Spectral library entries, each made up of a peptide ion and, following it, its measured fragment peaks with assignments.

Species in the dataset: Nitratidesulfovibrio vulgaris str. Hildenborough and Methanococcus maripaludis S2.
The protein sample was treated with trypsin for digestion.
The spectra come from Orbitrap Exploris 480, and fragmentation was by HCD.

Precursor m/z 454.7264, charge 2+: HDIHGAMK
104.053	12	imm(M)
110.072	100	imm(H)
129.103	36	y(1)-18
130.087	24	y(1)-17
138.067	6	?
147.113	40	y(1)
181.109	6	?
251.151	5	internal-IH
252.123	6	b(4)^2+
253.094	38	b(2)
266.124	6	internal-HGA
278.154	23	y(2)
280.634	46	b(5)^2+
302.156	16	?
316.153	67	b(6)^2+
348.169	11	b(3)-18
349.191	6	y(3)
366.178	19	b(3)
379.210	7	internal-IHGA
381.673	5	b(7)^2+
394.172	6	?
397.167	5	internal-HGAM
406.214	28	y(4)
423.201	5	internal-DIHG
445.721	13	p-18^2+
451.195	5	?
475.242	7	a(4)
494.237	16	?
503.237	10	b(4)
522.232	5	?
543.273	24	y(5)
560.263	12	b(5)
603.307	16	?
625.282	10	?
631.296	42	b(6)
656.357	31	y(6)
734.347	8	a(7)
762.337	16	b(7)
771.386	60	y(7)
780.354	5	?
Conf.: very high